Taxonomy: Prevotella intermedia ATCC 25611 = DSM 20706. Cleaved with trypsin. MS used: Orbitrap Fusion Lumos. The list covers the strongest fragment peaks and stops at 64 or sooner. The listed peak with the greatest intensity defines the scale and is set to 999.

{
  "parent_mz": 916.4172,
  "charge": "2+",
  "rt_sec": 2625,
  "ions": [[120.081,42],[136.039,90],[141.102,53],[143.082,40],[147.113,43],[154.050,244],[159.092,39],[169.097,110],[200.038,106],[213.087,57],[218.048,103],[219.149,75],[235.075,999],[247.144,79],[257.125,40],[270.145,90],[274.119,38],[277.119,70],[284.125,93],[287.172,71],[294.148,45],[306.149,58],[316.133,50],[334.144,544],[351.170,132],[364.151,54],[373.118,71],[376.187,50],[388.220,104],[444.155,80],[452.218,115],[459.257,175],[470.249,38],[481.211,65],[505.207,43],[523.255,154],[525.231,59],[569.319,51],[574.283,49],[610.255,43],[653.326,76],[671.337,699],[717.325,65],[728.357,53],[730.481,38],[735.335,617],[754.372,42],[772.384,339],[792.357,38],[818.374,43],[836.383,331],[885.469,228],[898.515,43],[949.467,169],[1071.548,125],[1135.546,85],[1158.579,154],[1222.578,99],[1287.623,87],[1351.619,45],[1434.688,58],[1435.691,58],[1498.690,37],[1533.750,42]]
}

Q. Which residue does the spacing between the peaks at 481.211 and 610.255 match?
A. The observed gap, 129.044, agrees with the residue mass of glutamate (E), 129.043.

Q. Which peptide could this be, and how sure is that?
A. SM[Oxidation]VFESWLTPDATGM[Oxidation]K [secure, 99%]

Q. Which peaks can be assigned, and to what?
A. 147.113 -> y1, 294.148 -> y2, 351.170 -> y3, 452.218 -> y4, 523.255 -> y5, 735.335 -> y7, 836.383 -> y8, 949.467 -> y9, 1135.546 -> y10, 1222.578 -> y11, 1351.619 -> y12, 1498.690 -> y13, 235.075 -> b2, 334.144 -> b3, 481.211 -> b4, 610.255 -> b5, 277.119 -> y2-NH3, 287.172 -> y3-CH4SO, 388.220 -> y4-CH4SO, 459.257 -> y5-CH4SO, 574.283 -> y6-CH4SO, 671.337 -> y7-CH4SO, 717.325 -> y7-H2O, 772.384 -> y8-CH4SO, 818.374 -> y8-H2O, 885.469 -> y9-CH4SO, 1071.548 -> y10-CH4SO, 1158.579 -> y11-CH4SO, 1287.623 -> y12-CH4SO, 1434.688 -> y13-CH4SO, 270.145 -> b3-CH4SO, 316.133 -> b3-H2O, 306.149 -> a3, 213.087 -> internal PD, 219.149 -> internal VF-CO, 247.144 -> internal VF, 274.119 -> internal SW, 284.125 -> internal PDA, 364.151 -> internal FES, 376.187 -> internal VFE, 120.081 -> imm(F), 159.092 -> imm(W), 1435.691 -> y13-CH4SO iso1

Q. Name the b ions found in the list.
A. b2, b3, b4 and b5.